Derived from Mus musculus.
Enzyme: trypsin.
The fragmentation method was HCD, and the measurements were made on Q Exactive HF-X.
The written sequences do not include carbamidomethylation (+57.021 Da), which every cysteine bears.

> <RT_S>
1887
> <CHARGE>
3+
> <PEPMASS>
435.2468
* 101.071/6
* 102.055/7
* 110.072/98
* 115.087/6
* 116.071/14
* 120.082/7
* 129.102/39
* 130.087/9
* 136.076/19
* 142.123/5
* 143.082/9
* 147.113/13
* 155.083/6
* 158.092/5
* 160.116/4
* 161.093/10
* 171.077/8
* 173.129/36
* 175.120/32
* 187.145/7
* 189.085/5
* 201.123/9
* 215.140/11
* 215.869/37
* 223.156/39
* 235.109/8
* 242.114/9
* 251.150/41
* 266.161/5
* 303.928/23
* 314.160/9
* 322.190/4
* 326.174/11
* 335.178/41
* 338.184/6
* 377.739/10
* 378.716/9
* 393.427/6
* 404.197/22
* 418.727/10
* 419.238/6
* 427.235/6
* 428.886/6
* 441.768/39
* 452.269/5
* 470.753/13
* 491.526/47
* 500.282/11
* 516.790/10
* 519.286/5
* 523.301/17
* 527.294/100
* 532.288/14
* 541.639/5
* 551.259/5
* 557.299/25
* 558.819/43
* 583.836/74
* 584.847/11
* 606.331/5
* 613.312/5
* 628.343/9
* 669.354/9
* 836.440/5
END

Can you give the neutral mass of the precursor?
1302.719 Da, calculated as (m/z − 1.00728) × 3.

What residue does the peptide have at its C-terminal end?
Arginine (R).

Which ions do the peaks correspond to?
175.120 -> y1 +R, 628.343 -> y5, 427.235 -> y7^2 +PQ, 470.753 -> y8^2 +S, 527.294 -> y9^2 +L, 583.836 -> y10^2 +L, 251.150 -> b2 +HL, 452.269 -> b8^2, 158.092 -> y1-NH3, 836.440 -> y7-NH3, 418.727 -> y7-NH3^2, 223.156 -> a2, 101.071 -> imm. Q, 102.055 -> imm. E, 110.072 -> imm. H

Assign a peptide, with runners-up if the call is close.
1. HLLSPQRAPER (prob. 0.99)

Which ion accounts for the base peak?
Identity of m/z 527.294: y9^2 - the last 9 residues (LSPQRAPER), charge 2+.